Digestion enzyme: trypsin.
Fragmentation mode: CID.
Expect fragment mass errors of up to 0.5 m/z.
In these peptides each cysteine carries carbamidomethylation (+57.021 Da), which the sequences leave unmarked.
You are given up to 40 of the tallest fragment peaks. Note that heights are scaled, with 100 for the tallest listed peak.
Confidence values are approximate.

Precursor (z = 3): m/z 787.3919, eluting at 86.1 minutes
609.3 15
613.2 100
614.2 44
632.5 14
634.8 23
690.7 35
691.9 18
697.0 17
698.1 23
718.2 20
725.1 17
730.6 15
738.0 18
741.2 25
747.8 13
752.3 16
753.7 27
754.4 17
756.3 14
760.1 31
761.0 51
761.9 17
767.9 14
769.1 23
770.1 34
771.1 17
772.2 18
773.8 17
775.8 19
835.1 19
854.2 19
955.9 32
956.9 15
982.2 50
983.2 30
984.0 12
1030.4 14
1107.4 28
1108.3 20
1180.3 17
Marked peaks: 613.2 (y5), 614.2 (y5 isotope), 634.8 (y12++), 718.2 (b14++), 741.2 (y6), 753.7 (b15++), 835.1 (y16++), 854.2 (y7), 955.9 (b18++), 982.2 (y9), 983.2 (y9 isotope), 1107.4 (b21++)
Proposed peptide: GINFLM(+15.99)GDLDASQGALQYFGVK, probability 90%
Formula: C106H162N26O33S | Error: +0.9 ppm | Intensity explained: 43% | Bond coverage: 9 of 21 | Observed mass: 2359.154 Da | Order not shown by the fragments: G1-M6, G7-D10, A11-Q13, F19-V21